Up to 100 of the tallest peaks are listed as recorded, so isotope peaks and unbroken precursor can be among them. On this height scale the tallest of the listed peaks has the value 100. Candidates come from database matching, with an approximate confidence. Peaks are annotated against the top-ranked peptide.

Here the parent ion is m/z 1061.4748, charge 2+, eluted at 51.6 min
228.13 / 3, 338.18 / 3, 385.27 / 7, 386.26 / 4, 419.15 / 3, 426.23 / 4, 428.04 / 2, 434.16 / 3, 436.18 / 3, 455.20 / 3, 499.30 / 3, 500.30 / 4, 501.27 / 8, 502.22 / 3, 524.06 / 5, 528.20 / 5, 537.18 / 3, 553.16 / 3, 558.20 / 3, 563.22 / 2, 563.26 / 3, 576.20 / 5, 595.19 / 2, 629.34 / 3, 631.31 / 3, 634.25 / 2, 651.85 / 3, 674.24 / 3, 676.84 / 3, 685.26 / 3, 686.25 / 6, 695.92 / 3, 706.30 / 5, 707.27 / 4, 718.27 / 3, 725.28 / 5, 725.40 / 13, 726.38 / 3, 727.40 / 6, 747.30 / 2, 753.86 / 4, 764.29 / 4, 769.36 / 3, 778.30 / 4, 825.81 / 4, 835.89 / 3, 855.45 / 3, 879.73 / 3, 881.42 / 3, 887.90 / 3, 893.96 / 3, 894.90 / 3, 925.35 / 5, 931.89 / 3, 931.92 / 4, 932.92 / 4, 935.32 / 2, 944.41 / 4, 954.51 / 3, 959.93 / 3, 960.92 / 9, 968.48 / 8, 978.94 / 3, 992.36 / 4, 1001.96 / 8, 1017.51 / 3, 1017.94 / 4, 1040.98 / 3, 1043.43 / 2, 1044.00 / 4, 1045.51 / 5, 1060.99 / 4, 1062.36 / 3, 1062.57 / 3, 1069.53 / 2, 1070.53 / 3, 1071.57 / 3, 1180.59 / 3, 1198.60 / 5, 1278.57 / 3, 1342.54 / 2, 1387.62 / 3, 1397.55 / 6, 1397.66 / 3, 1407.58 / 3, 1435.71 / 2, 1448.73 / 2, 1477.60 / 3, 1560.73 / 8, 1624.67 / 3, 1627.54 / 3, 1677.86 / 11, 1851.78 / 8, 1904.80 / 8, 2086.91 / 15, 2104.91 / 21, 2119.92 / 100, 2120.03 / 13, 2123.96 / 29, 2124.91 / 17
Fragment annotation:
* 499.30 = y_4
* 725.40 = y_6 +PE
* 968.48 = y_8 +EN
* 1069.53 = y_9 +T
* 1397.66 = y_12 +AEQ
* 1560.73 = y_13 +Y
* 725.28 = b_6
* 925.35 = b_8 +AE
* 1397.55 = b_12
* 894.90 = y_15-H2O^2
* 1904.80 = y_16-NH3
* 707.27 = b_6-H2O
* 778.30 = b_7-H2O
* 1477.60 = b_13-NH3
First choice: VTDDMYAEQTENPENPLR [very likely]
Modified residues: none | Monoisotopic mass: 2120.9321 Da | Precursor mass error: +1.4 ppm | Intensity explained: 13% | Protein: Transcriptional regulator QRICH1 (QRICH1, Q2TAL8) | Measured neutral mass: 2120.935 Da | Order not fixed by the main ion series: V1-M5, A7-E8, E11-N12, P13-E14, N15-R18

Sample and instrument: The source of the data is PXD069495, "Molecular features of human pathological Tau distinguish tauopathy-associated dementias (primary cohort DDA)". Derived from Homo sapiens. Enzymatic digestion was performed using trypsin. Instrument = timsTOF Pro.